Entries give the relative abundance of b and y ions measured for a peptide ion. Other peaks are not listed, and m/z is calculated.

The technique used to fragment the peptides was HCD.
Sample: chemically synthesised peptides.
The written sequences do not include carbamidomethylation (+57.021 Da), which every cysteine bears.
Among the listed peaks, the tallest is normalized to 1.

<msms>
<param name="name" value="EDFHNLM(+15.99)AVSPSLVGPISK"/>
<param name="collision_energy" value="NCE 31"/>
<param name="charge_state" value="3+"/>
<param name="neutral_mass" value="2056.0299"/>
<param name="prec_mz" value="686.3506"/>
<productMz>147.1128 234.1448 245.0768 347.2289 378.6692 444.2816 449.2738 452.1869 487.7055 492.7899 501.3031 529.2042 537.2397 580.7557 600.3715 643.2471 713.4556 729.3401 756.3311 800.4876 897.5404 903.3665 974.4036 984.5724 1073.4720 1083.6409 1154.6780 1160.5040</productMz>
<rel_int>0.04 0.17 0.02 0.02 0.05 0.17 0.44 0.26 0.21 0.07 0.64 0.05 0.02 0.10 0.42 0.10 0.22 0.01 0.21 0.32 1.00 0.22 0.42 0.66 0.12 0.04 0.03 0.07</rel_int>
<annotation>"y1+" "y2+" "b2+" "y3+" "b6++" "y4+" "y9++" "b7++" "b8++" "y10++" "y5+" "b4+" "b9++" "b10++" "y6+" "b5+" "y7+" "b13++" "b6+" "y8+" "y9+" "b7+" "b8+" "y10+" "b9+" "y11+" "y12+" "b10+"</annotation>
</msms>

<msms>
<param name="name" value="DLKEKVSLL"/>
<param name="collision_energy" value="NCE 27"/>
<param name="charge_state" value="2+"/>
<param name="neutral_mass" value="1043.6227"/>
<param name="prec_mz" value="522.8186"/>
<productMz>132.1019 229.1183 245.1860 408.7631 457.2713 465.3051 559.3813 688.4240 713.4192 800.4512 816.5189</productMz>
<rel_int>1.00 0.51 0.80 0.51 0.22 0.65 0.09 0.51 0.11 0.11 0.32</rel_int>
<annotation>"y1+" "b2+" "y2+" "y7++" "b8++" "y8++" "y5+" "y6+" "b6+" "b7+" "y7+"</annotation>
</msms>

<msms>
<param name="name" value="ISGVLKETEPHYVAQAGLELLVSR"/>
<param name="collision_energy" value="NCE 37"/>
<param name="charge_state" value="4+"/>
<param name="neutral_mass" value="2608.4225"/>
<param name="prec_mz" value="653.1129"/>
<productMz>175.1190 201.1234 237.6554 258.1448 262.1510 357.2133 361.2194 470.2973 474.3035 587.3875 596.3220 671.3531 677.8537 716.4301 727.3879 762.9065 826.9358 829.5142 862.4543 886.5356 890.9650 947.5071 957.5251 1012.0284 1054.5779 1191.6368 1354.7002 1453.7686</productMz>
<rel_int>0.30 0.11 0.03 0.11 0.34 0.23 0.86 0.06 1.00 0.81 0.52 0.05 0.35 0.63 0.35 0.42 0.27 0.08 0.11 0.12 0.23 0.03 0.17 0.03 0.03 0.02 0.03 0.03</rel_int>
<annotation>"y1+" "b2+" "y4++" "b3+" "y2+" "b4+" "y3+" "b5+" "y4+" "y5+" "b11++" "y18+++" "b12++" "y6+" "b13++" "b14++" "b15++" "y7+" "b16++" "y8+" "b17++" "b18++" "b9+" "b19++" "b10+" "b11+" "b12+" "b13+"</annotation>
</msms>

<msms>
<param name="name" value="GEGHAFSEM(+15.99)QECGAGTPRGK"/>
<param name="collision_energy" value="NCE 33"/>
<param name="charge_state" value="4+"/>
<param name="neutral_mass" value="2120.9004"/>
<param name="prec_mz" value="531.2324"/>
<productMz>147.1128 187.0713 204.1343 229.1477 244.0928 279.6715 301.8203 308.1823 343.6483 343.7008 372.2116 381.1517 387.5208 408.1696 436.5325 452.2269 457.2881 481.6873 516.7482 545.7166 558.3358 580.7775 599.2573 610.2379 615.3573 645.9527 654.2952 686.2892 718.8165 743.4158 762.3325 815.3318 903.4465 962.3672 1032.4891</productMz>
<rel_int>0.07 0.12 0.04 0.09 0.02 0.05 0.04 0.10 0.03 0.07 0.26 0.12 0.02 0.07 0.13 0.49 1.00 0.13 0.28 0.05 0.16 0.31 0.30 0.03 0.71 0.03 0.24 0.21 0.02 0.35 0.05 0.39 0.13 0.09 0.02</rel_int>
<annotation>"y1+" "b2+" "y2+" "y4++" "b3+" "y5++" "y9+++" "y6++" "b7++" "y7++" "y8++" "b4+" "y11+++" "b8++" "y12+++" "y9++" "y4+" "b9++" "y10++" "b10++" "y5+" "y11++" "b6+" "b11++" "y6+" "y18+++" "y12++" "b7+" "y13++" "y8+" "y14++" "b8+" "y9+" "b9+" "y10+"</annotation>
</msms>

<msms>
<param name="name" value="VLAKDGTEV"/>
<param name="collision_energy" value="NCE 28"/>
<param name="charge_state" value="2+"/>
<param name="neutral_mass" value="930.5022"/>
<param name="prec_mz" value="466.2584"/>
<productMz>118.0863 213.1598 247.1288 407.7189 416.7242 520.2249 648.3199 685.3879 719.3570 814.4305 832.4411</productMz>
<rel_int>0.73 0.33 0.04 0.06 0.04 0.08 0.12 0.09 1.00 0.25 0.25</rel_int>
<annotation>"y1+" "b2+" "y2+" "b8++" "y8++" "y5+" "y6+" "b7+" "y7+" "b8+" "y8+"</annotation>
</msms>

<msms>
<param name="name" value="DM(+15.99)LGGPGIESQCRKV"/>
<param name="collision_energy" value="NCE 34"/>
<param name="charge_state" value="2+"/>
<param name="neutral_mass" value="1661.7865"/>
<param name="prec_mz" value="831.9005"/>
<productMz>246.1812 263.0696 376.1537 402.2823 433.1751 453.7267 490.1966 510.2688 538.7795 562.3130 587.3058 615.8166 644.3273 690.3716 700.8694 757.3549 773.3610 774.3871 777.4036 886.3975 906.4462 1019.5302 1076.5518 1173.6045 1230.6260 1287.6473 1400.7314</productMz>
<rel_int>0.06 1.00 0.13 0.09 0.05 0.02 0.06 0.03 0.05 0.12 0.55 0.34 0.33 0.09 0.26 0.03 0.01 0.08 0.46 0.01 0.59 0.11 0.15 0.43 0.24 0.37 0.08</rel_int>
<annotation>"y2+" "b2+" "b3+" "y3+" "b4+" "y7++" "b5+" "y8++" "y9++" "y4+" "y10++" "y11++" "y12++" "y5+" "y13++" "b8+" "b14++" "y14++" "y6+" "b9+" "y7+" "y8+" "y9+" "y10+" "y11+" "y12+" "y13+"</annotation>
</msms>

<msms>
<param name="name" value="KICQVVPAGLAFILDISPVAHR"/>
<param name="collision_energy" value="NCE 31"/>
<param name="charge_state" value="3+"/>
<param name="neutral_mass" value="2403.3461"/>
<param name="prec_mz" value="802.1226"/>
<productMz>175.1190 290.1717 333.6877 477.2655 533.8075 560.8273 569.3260 579.3362 629.3439 634.3615 642.8603 666.3682 699.4023 728.4124 779.4523 894.4792 896.5023 953.5237 1007.5632 1066.6078 1120.6473 1137.6449 1138.6328 1267.7157 1284.7133 1338.7528 1397.7974</productMz>
<rel_int>0.29 0.11 0.09 0.11 0.62 0.09 0.90 0.59 0.15 0.14 0.26 0.90 0.12 0.59 0.47 1.00 0.17 0.41 0.99 0.13 0.26 0.43 0.27 0.23 0.23 0.10 0.10</rel_int>
<annotation>"y1+" "y5++" "y6++" "b9++" "b10++" "y10++" "b11++" "y5+" "b5+" "y11++" "b12++" "y6+" "b13++" "b6+" "y7+" "y8+" "b8+" "b9+" "y9+" "b10+" "y10+" "b11+" "y21++" "y11+" "b12+" "y12+" "b13+"</annotation>
</msms>

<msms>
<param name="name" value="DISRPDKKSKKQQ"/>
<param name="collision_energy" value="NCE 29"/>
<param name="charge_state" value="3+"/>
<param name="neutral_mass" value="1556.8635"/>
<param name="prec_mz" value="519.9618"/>
<productMz>147.0764 229.1183 373.7296 403.2299 437.7771 470.7642 514.2802 618.3569 665.3835 684.3311 706.4044 812.4261</productMz>
<rel_int>0.20 0.05 0.08 0.06 1.00 0.24 0.99 0.16 0.26 0.62 0.19 0.07</rel_int>
<annotation>"y1+" "b2+" "y6++" "y3+" "y7++" "b8++" "b9++" "y5+" "y11++" "b6+" "b12++" "b7+"</annotation>
</msms>

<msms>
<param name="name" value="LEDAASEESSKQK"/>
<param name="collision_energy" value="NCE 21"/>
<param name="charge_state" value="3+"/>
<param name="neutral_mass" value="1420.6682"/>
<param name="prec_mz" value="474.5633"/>
<productMz>147.1128 243.1339 289.1689 353.6901 358.1609 429.1980 461.7274 490.2984 497.2460 500.2351 532.7646 577.3304 590.2780 654.7993 706.3730 835.4156 922.4476</productMz>
<rel_int>0.01 0.24 0.01 0.01 0.03 0.01 0.03 0.01 0.08 0.01 0.08 0.02 1.00 0.35 0.01 0.01 0.01</rel_int>
<annotation>"y1+" "b2+" "y5++" "y6++" "b3+" "b4+" "y8++" "y4+" "y9++" "b5+" "y10++" "y5+" "y11++" "y12++" "y6+" "y7+" "y8+"</annotation>
</msms>

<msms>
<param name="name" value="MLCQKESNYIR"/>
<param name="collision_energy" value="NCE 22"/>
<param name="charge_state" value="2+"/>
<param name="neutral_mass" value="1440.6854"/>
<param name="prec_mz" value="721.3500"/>
<productMz>175.1190 245.1318 405.1625 533.2211 599.2877 634.2941 652.3413 655.8297 661.3160 781.3839 790.3586 909.4789 1037.5375 1197.5681 1267.5809</productMz>
<rel_int>0.23 0.06 0.15 0.24 1.00 0.24 0.17 0.19 0.08 0.42 0.15 0.27 0.28 0.17 0.08</rel_int>
<annotation>"y1+" "b2+" "b3+" "b4+" "y9++" "b10++" "y5+" "y10++" "b5+" "y6+" "b6+" "y7+" "y8+" "y9+" "b10+"</annotation>
</msms>

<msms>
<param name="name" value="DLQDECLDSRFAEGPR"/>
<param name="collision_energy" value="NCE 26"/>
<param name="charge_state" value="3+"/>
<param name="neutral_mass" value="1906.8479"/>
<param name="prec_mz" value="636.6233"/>
<productMz>175.1190 229.1183 329.1932 357.1768 416.7249 458.2358 460.2408 472.2038 517.7543 529.2729 574.2964 601.2464 654.3117 676.3413 718.8330 761.2770 776.3464 840.3757 919.4744 989.3881</productMz>
<rel_int>0.01 0.16 0.05 0.05 0.01 0.02 0.16 0.02 0.12 0.02 0.10 0.01 0.22 0.01 0.24 0.01 1.00 0.82 0.01 0.01</rel_int>
<annotation>"y1+" "b2+" "y3+" "b3+" "y7++" "y4+" "y8++" "b4+" "y9++" "y5+" "y10++" "b5+" "y11++" "y6+" "y12++" "b6+" "y13++" "y14++" "y8+" "b8+"</annotation>
</msms>

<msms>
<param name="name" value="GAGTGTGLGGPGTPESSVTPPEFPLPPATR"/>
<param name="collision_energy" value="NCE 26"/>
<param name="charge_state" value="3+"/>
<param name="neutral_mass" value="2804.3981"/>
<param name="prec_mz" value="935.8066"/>
<productMz>175.1190 271.1583 376.2267 444.2565 502.2256 541.3093 562.8086 611.3350 661.8588 751.4461 898.5145 984.4745 1027.5571 1124.6099 1210.5698 1221.6626 1322.7103 1384.6339 1483.7023 1584.7500</productMz>
<rel_int>0.03 0.04 0.03 0.02 0.02 0.09 0.05 1.00 0.06 0.16 0.05 0.07 0.03 0.12 0.02 0.28 0.08 0.03 0.03 0.09</rel_int>
<annotation>"y1+" "y5++" "y7++" "y4+" "b7+" "y5+" "y10++" "y11++" "y12++" "y7+" "y8+" "b13+" "y9+" "y10+" "b15+" "y11+" "y12+" "b17+" "b18+" "b19+"</annotation>
</msms>